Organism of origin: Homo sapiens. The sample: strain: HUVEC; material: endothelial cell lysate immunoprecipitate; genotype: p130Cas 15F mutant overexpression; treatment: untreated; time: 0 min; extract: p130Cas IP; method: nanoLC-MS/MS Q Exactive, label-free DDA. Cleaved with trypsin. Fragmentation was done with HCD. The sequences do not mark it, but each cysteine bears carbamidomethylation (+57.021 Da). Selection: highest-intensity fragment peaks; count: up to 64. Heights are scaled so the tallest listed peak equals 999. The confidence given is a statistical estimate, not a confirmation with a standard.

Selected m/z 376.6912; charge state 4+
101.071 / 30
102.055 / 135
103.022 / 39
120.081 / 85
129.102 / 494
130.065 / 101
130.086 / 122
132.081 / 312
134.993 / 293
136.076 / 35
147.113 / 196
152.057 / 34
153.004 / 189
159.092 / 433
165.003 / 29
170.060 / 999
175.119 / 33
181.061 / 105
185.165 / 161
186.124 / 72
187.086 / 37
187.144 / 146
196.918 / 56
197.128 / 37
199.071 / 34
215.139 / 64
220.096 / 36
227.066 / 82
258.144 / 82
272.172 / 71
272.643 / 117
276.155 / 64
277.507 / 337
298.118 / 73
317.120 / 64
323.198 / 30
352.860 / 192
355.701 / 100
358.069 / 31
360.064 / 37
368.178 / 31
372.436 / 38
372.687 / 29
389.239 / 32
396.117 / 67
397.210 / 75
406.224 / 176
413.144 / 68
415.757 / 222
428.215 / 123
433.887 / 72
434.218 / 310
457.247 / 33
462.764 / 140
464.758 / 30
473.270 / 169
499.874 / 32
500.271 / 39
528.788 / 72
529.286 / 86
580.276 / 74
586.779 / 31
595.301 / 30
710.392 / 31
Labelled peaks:
  101.07 immonium Q
  102.06 immonium E
  129.10 y1-H2O
  130.09 y1-NH3
  147.11 y1
  159.09 immonium W
  258.14 y2-H2O
  276.16 y2
  277.51 y7 3+
  298.12 b2-NH3
  323.20 y5 2+
  372.44 prec-NH3 4+
  372.69 prec-NH3 4+ isotope
  389.24 y3
  397.21 y10 3+
  413.14 b3-NH3
  415.76 y7 2+
  464.76 y8-NH3 2+
  473.27 y8 2+
  500.27 y4-NH3
  528.79 y9-H2O 2+
  529.29 y9-NH3 2+
  595.30 y10 2+
Candidate: WQDEDGKKQLEK
Conf.: firm, 99%
Lower-ranked matches: none in contention
PTMs: none | Elemental formula: C65H102N18O23 | Precursor error: -0.5 ppm | Explained intensity: 38% | Protein match: Large ribosomal subunit protein uL3 (RPL3, P39023) | Protein positions: 137-148 | Protein's organism: Homo sapiens | Observed mass: 1502.736 Da | Residues the ladder does not order: W1-Q2, D3-E4, G6-K7, K8-Q9